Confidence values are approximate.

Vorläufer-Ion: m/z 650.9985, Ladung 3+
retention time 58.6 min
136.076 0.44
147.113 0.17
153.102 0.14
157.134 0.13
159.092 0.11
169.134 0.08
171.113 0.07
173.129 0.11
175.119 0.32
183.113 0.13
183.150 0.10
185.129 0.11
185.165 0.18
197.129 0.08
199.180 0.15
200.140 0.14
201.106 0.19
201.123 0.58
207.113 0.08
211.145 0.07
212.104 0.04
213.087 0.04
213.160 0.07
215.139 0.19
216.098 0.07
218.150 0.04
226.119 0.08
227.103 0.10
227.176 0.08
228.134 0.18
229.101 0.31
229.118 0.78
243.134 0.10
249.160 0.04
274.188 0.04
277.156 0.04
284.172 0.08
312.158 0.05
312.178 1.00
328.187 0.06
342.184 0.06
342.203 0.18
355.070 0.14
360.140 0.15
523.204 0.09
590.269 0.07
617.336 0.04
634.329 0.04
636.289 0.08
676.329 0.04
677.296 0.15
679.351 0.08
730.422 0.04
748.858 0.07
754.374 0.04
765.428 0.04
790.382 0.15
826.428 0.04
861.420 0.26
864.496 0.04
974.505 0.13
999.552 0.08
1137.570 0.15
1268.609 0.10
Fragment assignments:
immonium Y 136.076
internal LA-CO 157.134
y1 175.119
internal LP-CO 183.150
internal LA 185.129
internal IL-CO 199.180
internal PM-CO 201.106
a2 201.123
internal LP 211.145
internal EI-CO 215.139
internal IL 227.176
internal PM 229.101
b2 229.118
internal EI 243.134
internal YL-CO 249.160
internal YL 277.156
y2 312.178
internal LPM 342.184
b3 342.203
internal PMM 360.140
internal PMMY 523.204
y4 590.269
internal PMMYL 636.289
y5 677.296
y12^2 748.858
y6 790.382
y7 861.420
y8 974.505
y9 1137.570
y10 1268.609
Call: VEILPMMYLALSYDHR
Assignment confidence: 99%
Modified residues: none
Elemental formula: C89H139N21O24S2
Calculated monoisotopic mass: 1949.9743 Da
Precursor mass error: -0.3 ppm
Bond coverage: 12 of 15
Taxon: Aliivibrio salmonicida

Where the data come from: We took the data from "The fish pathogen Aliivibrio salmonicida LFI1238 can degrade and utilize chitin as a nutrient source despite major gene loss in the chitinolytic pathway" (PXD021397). Sample organism: Aliivibrio salmonicida LFI1238. Sample conditions: strain: LFI1238; medium: minimal medium with 1% beta-chitin as sole carbon source; time: mid-exponential phase. The proteins were cleaved with trypsin. Spectra from Q Exactive, fragmentation method HCD.